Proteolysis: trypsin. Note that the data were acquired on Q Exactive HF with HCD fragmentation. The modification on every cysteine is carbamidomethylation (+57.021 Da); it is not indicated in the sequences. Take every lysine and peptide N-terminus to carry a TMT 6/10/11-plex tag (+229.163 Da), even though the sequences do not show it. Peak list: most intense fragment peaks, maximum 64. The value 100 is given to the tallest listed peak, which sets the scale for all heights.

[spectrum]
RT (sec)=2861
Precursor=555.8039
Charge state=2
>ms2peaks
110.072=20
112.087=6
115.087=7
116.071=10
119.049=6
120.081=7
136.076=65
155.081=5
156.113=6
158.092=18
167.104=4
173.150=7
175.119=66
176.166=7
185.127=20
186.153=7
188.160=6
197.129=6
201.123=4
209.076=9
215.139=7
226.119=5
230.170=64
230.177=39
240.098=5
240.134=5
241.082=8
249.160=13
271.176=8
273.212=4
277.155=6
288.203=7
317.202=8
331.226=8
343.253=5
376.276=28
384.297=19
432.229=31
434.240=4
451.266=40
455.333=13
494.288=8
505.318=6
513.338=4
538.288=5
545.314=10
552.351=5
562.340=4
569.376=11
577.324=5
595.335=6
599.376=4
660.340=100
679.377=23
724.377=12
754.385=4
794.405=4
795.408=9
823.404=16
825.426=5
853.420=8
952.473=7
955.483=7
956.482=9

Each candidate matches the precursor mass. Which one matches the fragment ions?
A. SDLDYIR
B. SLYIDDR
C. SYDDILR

Candidate A.

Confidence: high
Ions assigned: 112.087 (imm(R-NH3)), 136.076 (imm(Y)), 158.092 (y1-NH3+), 175.119 (y1+), 230.170 (whole tag), 249.160 (int YI-CO), 271.176 (y2-NH3+), 277.155 (int YI), 288.203 (y2+), 317.202 (b1+), 432.229 (b2+), 434.240 (y3-NH3+), 451.266 (y3+), 545.314 (b3+), 660.340 (b4+), 679.377 (y5+), 794.405 (y6+), 795.408 (a5+), 823.404 (b5+)